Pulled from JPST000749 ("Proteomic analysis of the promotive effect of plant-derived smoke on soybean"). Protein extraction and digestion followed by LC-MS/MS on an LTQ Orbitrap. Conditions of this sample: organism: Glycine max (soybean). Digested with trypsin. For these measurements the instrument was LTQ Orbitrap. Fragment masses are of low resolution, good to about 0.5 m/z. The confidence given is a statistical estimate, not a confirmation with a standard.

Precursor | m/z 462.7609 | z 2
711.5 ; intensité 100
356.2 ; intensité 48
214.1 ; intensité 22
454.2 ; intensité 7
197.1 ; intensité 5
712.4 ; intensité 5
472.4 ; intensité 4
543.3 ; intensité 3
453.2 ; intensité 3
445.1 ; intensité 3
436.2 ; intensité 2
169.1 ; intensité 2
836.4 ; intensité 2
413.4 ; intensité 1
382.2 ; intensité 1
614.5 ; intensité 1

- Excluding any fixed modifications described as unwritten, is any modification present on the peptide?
  Modifications to report: none.

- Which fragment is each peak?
  197.1	b2-NH3
214.1	b2
356.2	y7²⁺
382.2	b4
436.2	b5-NH3
453.2	b5
472.4	y4
543.3	y5
711.5	y7
712.4	y7 iso1

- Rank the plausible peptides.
  1. VNPAAPLDK (99%)

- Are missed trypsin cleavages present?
  None present.

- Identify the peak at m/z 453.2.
  m/z 453.2, ion b5, the first 5 residues (VNPAA), charge 1+.

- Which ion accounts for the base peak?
  The ion y7 accounts for m/z 711.5: the last 7 residues (PAAPLDK), charge 1+.

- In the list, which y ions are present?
  y4, y5 and y7.